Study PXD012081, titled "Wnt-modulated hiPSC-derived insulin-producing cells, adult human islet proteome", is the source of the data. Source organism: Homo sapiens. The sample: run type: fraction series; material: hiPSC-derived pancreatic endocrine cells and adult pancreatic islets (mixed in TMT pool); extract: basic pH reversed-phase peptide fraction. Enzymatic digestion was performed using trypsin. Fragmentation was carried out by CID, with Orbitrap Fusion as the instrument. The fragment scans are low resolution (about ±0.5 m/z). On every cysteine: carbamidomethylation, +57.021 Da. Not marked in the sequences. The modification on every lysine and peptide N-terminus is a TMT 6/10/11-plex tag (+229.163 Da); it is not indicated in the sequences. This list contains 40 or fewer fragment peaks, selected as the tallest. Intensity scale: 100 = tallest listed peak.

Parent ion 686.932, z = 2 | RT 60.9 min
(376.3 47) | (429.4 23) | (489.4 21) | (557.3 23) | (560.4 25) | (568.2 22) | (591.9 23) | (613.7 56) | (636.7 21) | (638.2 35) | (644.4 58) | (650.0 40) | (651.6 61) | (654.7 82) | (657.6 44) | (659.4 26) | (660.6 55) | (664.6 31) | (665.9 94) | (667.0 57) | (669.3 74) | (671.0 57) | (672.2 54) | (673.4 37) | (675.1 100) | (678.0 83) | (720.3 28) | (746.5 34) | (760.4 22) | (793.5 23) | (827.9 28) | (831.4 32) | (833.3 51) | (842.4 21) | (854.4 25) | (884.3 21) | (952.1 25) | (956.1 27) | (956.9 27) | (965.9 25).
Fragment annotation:
| m/z | ion |
|---|---|
| 376.3 | y_1 |
| 489.4 | y_2 |
| 560.4 | y_3 |
| 760.4 | y_5 |
| 831.4 | y_6 |
| 429.4 | b_2 |
| 884.3 | b_7 |
| 678.0 | parent-H2O 2+ |
Proposed peptide: AQLAAEALK, 99%
Formula: C56[13C]8H111N13[15N]2O17; Theoretical neutral mass: 1371.8491 Da; Backbone bonds with an ion: 6 of 8; From protein: Protein FAM193B (FAM193B, Q96PV7); Species: Homo sapiens; Precursor neutral mass: 1371.849 Da; Stretches of unproven order: A1-Q2, A5-E6